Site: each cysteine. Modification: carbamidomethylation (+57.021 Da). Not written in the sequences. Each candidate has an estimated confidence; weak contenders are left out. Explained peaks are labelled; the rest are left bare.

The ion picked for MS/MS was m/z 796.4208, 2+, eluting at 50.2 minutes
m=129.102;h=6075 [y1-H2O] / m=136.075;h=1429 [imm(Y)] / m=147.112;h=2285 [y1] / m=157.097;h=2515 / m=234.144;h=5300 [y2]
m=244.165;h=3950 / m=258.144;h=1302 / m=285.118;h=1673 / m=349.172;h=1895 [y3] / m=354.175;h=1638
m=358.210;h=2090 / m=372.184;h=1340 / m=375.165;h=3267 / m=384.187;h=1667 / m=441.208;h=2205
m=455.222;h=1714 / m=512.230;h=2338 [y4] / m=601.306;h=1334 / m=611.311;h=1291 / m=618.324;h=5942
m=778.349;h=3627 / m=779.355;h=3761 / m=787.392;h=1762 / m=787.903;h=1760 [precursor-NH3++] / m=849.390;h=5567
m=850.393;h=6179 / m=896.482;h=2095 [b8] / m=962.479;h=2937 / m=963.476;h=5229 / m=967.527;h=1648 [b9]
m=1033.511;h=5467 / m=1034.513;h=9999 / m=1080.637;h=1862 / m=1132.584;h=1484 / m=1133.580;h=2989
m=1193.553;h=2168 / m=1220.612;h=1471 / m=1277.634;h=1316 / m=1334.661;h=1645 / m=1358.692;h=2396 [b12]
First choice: RLEPVVSDAIYDSK (prob. 90%)
Modified residues: none; Calculated monoisotopic mass: 1590.8253 Da; Explained intensity: 23%; Cleavages seen: 6 of 13; Source protein: Nuclear factor NF-kappa-B p105 subunit (Nfkb1, P25799); Organism: Mus musculus; Neutral mass: 1590.827 Da; Order not shown by the fragments: R1-D8

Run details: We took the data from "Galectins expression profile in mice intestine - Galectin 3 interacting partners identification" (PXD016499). The sample originates from Mus musculus. Experimental condition: strain: C57BL/6; material: jejunum enterocytes. The peptides result from digestion with trypsin. Which fragmentation method? HCD.